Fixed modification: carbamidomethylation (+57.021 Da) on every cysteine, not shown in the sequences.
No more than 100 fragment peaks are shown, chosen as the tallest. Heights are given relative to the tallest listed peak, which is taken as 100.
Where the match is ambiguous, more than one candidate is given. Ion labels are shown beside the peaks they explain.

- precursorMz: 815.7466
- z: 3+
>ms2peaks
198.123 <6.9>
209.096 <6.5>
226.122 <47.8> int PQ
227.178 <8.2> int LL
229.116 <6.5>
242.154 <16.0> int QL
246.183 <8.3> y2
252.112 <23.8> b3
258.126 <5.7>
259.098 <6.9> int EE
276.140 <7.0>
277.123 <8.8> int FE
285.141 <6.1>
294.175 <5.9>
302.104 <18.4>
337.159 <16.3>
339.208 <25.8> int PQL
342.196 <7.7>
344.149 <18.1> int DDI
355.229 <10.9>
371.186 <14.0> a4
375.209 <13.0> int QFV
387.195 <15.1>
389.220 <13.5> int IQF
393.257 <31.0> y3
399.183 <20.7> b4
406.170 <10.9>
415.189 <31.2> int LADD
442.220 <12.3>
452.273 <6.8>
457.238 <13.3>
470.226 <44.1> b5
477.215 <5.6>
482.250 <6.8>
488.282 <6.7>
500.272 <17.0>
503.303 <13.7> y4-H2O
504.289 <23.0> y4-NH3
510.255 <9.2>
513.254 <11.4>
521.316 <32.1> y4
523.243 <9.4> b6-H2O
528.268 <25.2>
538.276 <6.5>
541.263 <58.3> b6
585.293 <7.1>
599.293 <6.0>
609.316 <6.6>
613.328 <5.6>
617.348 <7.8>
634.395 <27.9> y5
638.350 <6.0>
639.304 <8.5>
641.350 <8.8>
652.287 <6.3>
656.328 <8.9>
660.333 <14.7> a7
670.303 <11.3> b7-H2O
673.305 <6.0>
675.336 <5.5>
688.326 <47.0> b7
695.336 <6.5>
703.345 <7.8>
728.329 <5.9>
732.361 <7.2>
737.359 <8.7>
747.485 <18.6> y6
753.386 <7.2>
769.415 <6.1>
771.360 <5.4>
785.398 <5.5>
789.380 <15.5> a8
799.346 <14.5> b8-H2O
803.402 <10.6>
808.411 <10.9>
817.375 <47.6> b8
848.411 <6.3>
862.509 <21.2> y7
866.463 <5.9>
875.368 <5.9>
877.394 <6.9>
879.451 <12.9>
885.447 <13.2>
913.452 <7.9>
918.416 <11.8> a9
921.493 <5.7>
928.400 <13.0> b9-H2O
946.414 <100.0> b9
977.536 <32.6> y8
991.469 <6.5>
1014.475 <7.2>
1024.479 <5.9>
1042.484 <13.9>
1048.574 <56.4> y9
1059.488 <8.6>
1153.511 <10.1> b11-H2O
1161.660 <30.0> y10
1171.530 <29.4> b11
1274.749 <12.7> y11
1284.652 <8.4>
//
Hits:
- GGHFAAFEEPQLLADDIIQFVK (0.99)
Formula: C114H169N27O33; Calculated monoisotopic mass: 2444.2376 Da; Precursor mass error: -8.0 ppm; Explained intensity: 65%; Cleavages seen: 17 of 21; Organism: Sparus aurata

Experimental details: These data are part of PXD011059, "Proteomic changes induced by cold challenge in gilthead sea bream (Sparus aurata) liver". Origin (species): Sparus aurata. Experimental condition: material: liver (pool of three fish); time: t1 (end of 4-week cooling to 11 °C); medium: experimental feed formulation; setting: recirculating aquaculture system tanks; extract: urea/thiourea/CHAPS protein extract, filter-aided tryptic digest. The protease here was trypsin. The measurements were made on Q-Tof Ultima.